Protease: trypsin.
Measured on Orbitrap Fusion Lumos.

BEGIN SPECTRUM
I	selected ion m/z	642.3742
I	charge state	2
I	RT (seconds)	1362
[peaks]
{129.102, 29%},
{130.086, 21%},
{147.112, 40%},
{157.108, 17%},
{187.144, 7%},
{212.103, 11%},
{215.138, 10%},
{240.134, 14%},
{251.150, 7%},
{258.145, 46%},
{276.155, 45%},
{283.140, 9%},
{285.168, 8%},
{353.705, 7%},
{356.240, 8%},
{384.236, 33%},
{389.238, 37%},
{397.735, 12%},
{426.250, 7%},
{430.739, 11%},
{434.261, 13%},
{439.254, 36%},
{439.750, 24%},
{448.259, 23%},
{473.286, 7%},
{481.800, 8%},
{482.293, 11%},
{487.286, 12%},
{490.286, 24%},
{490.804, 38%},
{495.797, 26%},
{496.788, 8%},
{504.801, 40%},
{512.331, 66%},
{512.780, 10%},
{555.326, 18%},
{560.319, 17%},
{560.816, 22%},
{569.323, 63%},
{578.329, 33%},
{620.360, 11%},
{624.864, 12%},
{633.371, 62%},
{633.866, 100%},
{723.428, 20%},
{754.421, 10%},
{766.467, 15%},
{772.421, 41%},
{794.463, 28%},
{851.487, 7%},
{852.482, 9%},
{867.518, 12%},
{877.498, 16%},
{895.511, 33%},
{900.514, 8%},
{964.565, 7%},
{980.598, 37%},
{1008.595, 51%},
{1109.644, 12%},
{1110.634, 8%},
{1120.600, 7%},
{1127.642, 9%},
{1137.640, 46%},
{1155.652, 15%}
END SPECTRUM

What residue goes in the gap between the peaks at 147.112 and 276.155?
The gap amounts to 129.043; the matching residue is glutamate (E) at residue mass 129.043.

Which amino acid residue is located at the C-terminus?
K (lysine).

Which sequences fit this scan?
RQVKPNATLEK - 0.99

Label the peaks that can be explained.
m/z 633.87: p-NH3²⁺
m/z 512.33: b4
m/z 569.32: b10²⁺
m/z 633.37: p-H2O²⁺
m/z 1008.60: b9
m/z 1137.64: b10
m/z 258.15: y2-H2O
m/z 276.16: y2
m/z 772.42: y7
m/z 147.11: y1
m/z 504.80: b9²⁺
m/z 389.24: y3
m/z 980.60: a9
m/z 439.25: b8-H2O²⁺
m/z 895.51: b8
m/z 384.24: b3
m/z 129.10: y1-H2O
m/z 794.46: b7
m/z 495.80: b9-H2O²⁺
m/z 490.29: y4
m/z 439.75: b8-NH3²⁺
m/z 448.26: b8²⁺
m/z 560.82: b10-H2O²⁺ iso1
m/z 130.09: y1-NH3
m/z 723.43: b6
m/z 560.32: b10-H2O²⁺
m/z 877.50: b8-H2O
m/z 766.47: a7
m/z 867.52: a8
m/z 397.74: b7²⁺
m/z 1109.64: a10
m/z 212.10: int(PN)
m/z 215.14: int(TL)
m/z 283.14: int(PNA)
m/z 1127.64: y10
m/z 356.24: a3
m/z 900.51: y8
m/z 285.17: b2
m/z 187.14: int(TL-CO)
m/z 353.71: b6-NH3²⁺

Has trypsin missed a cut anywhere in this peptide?
1 skipped, after R1.

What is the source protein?
Ceramide synthase 4 (CERS4, Q9HA82), residues 76 to 86.